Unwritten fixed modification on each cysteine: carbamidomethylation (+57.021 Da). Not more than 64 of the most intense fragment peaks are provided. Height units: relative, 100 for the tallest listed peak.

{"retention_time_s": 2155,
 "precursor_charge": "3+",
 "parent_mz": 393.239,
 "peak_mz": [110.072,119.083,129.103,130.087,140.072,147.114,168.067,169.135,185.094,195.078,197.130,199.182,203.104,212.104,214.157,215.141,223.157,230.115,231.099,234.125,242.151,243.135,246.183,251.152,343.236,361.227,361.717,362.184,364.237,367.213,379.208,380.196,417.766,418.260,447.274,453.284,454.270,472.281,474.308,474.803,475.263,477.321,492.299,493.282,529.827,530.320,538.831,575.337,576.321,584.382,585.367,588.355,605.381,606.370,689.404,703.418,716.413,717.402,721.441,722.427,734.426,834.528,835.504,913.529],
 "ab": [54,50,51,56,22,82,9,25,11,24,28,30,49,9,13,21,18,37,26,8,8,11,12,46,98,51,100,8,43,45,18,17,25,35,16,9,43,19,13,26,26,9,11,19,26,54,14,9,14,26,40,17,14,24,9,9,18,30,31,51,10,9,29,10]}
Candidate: TQILHIQ[+0.9840]PVK (secure, 98%)
PTMs: deamidation on Q7
Elemental formula: C54H92N14O15
Explained intensity: 63%
Cleavages seen: 9 of 9
Observed mass: 1176.695 Da
Interpreted peaks: {"y1 +K": 147.114, "y2 +V": 246.183, "y3 +P": 343.236, "y4 +Q[+0.9840]": 472.281, "y5 +I": 585.367, "y6 +H": 722.427, "y6++": 361.717, "y7 +L": 835.504, "y7++": 418.260, "y8++ +I": 474.803, "y9++ +Q": 538.831, "b2 +TQ": 230.115, "y1-H2O": 129.103, "y1-NH3": 130.087, "y4-H2O": 454.270, "y9-NH3++": 530.320, "b2-H2O": 212.104, "b5-H2O": 575.337, "b5-NH3": 576.321, "b6-NH3": 689.404, "PV-CO internal": 169.135, "PV internal": 197.130, "QI-CO internal": 214.157, "IQ[+0.9840]-CO internal": 215.141, "LH-CO internal": 223.157, "QI internal": 242.151, "IQ[+0.9840] internal": 243.135, "LH internal": 251.152, "ILH internal": 364.237, "HIQ[+0.9840] internal": 380.196, "ILHI internal": 477.321, "QILH internal": 492.299, "LHIQ[+0.9840] internal": 493.282, "imm(H)": 110.072}

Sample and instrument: The sample comes from Homo sapiens. The sample was digested using trypsin. Precursors were fragmented using HCD.